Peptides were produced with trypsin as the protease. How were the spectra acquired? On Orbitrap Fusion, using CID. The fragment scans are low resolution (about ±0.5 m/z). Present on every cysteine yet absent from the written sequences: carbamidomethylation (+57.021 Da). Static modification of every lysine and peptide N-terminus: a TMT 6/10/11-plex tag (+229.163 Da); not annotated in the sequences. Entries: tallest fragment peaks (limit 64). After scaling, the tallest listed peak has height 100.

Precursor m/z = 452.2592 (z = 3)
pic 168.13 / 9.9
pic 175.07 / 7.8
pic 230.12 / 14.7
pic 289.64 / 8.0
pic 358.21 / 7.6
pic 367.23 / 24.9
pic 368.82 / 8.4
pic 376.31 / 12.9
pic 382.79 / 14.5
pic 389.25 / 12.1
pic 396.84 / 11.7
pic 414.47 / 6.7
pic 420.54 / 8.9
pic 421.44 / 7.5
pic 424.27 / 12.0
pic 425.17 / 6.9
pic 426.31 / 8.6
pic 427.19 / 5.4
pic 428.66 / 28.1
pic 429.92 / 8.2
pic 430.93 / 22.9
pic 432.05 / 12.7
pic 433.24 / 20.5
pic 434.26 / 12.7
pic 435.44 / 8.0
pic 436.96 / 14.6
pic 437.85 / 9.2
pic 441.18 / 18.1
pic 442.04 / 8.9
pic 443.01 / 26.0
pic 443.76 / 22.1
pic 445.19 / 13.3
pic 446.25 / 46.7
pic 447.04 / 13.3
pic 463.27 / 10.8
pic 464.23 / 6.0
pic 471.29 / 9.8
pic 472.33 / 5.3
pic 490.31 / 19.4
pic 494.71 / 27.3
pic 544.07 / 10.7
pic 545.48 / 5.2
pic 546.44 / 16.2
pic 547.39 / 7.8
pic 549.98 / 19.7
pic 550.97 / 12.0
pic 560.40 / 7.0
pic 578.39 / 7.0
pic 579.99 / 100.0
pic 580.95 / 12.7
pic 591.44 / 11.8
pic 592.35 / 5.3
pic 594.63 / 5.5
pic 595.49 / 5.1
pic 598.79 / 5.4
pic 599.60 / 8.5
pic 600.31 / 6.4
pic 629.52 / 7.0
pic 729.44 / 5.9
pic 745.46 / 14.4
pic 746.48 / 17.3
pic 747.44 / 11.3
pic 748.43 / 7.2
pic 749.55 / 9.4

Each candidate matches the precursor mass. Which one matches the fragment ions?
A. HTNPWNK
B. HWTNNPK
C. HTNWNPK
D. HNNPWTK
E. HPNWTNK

HPNWTNK (E).

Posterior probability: 0.99
Labelled peaks: [(289.64, "b3++"), (358.21, "y1-H2O"), (367.23, "b1"), (376.31, "y1"), (382.79, "b4++"), (389.25, "y4++"), (433.24, "b5++"), (490.31, "y2 or b6++"), (494.71, "y6++"), (560.40, "b3-H2O"), (578.39, "b3"), (591.44, "y3"), (592.35, "y3 isotope")]